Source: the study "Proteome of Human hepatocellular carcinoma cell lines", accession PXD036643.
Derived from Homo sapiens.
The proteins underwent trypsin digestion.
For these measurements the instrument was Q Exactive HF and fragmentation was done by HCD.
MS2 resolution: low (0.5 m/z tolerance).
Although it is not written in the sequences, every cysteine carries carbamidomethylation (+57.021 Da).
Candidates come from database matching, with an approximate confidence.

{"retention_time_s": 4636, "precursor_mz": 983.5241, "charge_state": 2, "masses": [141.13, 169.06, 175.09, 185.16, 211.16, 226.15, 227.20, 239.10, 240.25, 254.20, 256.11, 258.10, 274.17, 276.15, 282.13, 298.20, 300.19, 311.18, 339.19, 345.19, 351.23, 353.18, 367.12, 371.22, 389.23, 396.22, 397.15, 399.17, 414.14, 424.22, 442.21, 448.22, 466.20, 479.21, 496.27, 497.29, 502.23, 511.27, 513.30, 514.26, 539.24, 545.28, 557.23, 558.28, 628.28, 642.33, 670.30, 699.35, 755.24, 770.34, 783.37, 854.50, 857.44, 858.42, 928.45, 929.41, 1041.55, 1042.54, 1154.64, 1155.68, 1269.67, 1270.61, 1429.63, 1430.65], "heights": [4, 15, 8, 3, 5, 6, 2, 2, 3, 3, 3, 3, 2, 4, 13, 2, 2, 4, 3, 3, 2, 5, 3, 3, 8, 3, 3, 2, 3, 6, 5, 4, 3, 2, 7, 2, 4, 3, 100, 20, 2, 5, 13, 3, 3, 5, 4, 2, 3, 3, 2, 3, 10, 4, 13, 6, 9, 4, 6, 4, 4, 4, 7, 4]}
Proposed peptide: AALPALCDLLASAADPQIR (almost certain, 99%)
PTMs: only the fixed ones
Elemental formula: C85H144N24O27S
Monoisotopic mass: 1965.0353 Da
Precursor error: -0.9 ppm
Bonds covered: 14 of 18
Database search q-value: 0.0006
Taxon: Homo sapiens
Order not fixed by the main ion series: A1-L3, P16-I18
Ions assigned:
- 175.09: y(1)
- 256.11: b(3)
- 353.18: b(4)
- 396.22: a(5)
- 399.17: y(3)-NH3
- 424.22: b(5)
- 496.27: y(4)-NH3
- 497.29: y(4)-NH3 M+1
- 513.30: y(4)
- 514.26: y(4) M+1
- 628.28: y(5)
- 699.35: y(6)
- 770.34: y(7)
- 857.44: y(8)
- 858.42: y(8) M+1
- 928.45: y(9)
- 929.41: y(9) M+1
- 1041.55: y(10)
- 1042.54: y(10) M+1
- 1154.64: y(11)
- 1155.68: y(11) M+1
- 1269.67: y(12)
- 1270.61: y(12) M+1
- 1429.63: y(13)
- 1430.65: y(13) M+1